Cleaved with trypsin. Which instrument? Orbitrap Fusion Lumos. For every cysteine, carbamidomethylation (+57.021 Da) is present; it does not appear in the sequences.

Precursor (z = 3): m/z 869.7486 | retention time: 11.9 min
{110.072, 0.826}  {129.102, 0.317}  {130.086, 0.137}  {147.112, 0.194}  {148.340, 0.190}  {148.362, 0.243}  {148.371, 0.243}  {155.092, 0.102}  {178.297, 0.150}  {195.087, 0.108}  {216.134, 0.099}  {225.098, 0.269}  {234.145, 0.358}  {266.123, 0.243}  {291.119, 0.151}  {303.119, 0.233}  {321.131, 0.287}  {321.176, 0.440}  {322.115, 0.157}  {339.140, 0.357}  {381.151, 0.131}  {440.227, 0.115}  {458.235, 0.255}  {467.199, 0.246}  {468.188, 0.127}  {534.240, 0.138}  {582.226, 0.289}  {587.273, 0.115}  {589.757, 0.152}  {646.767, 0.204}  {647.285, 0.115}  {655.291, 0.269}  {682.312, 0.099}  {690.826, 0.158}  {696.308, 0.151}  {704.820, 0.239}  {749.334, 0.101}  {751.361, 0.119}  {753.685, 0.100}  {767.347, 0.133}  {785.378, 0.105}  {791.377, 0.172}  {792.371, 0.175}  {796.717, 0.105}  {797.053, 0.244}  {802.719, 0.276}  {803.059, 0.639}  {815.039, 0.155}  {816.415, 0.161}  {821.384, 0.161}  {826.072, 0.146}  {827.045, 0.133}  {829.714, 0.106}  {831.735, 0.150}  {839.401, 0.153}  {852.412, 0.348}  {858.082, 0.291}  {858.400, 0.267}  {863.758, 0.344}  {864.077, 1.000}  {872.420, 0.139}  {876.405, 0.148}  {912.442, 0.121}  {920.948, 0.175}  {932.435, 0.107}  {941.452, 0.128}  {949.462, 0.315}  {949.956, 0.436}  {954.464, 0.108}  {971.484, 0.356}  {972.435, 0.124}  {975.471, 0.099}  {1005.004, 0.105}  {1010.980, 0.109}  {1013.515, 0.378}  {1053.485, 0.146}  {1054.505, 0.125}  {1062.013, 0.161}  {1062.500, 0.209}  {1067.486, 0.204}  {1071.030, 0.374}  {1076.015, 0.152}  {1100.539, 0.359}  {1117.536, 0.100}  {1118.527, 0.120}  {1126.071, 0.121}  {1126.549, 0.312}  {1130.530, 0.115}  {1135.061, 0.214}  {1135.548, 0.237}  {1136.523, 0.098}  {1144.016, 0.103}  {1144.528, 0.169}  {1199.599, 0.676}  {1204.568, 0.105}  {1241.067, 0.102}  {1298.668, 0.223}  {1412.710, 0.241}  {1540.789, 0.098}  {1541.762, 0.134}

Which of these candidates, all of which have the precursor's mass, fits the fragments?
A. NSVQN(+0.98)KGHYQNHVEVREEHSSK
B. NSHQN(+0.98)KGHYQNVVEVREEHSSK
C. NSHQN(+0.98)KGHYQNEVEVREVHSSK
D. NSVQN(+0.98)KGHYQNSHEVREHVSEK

The answer is NSHQN(+0.98)KGHYQNVVEVREEHSSK, option B.

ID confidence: 95%
Assignments: 110.07 immonium H | 129.10 y1-H2O | 130.09 y1-NH3 | 147.11 y1 | 195.09 internal GH | 216.13 y2-H2O | 225.10 b4-H2O^2 | 234.15 y2 | 266.12 internal HQ | 321.13 b3-H2O | 321.18 y3 | 322.12 b3-NH3 | 339.14 b3 | 381.15 internal HQN(+0.98) | 440.23 y4-H2O | 458.24 y4 | 467.20 b4 | 534.24 b9^2 | 582.23 b5 | 587.27 y5 | 589.76 b10-NH3^2 | 646.77 b11-NH3^2 | 655.29 b11^2 | 696.31 b12-NH3^2 | 704.82 b12^2 | 749.33 b7-H2O | 767.35 b7 | 802.72 y20^3 | 803.06 y20^3 isotope | 831.74 y21^3 | 852.41 y14^2 | 863.76 parent-H2O^3 | 864.08 parent-NH3^3 | 872.42 y7 | 912.44 y15-NH3^2 | 920.95 y15^2 | 949.46 y16^2 | 949.96 y16^2 isotope | 954.46 y8-NH3 | 971.48 y8 | 1005.00 y17-NH3^2 | 1010.98 b17^2 | 1013.52 y17^2 | 1062.01 y18-H2O^2 | 1062.50 y18-NH3^2 | 1067.49 b9 | 1071.03 y18^2 | 1100.54 y9 | 1126.55 y19-NH3^2 | 1135.06 y19^2 | 1144.02 b19^2 | 1199.60 y10 | 1298.67 y11 | 1412.71 y12 | 1540.79 y13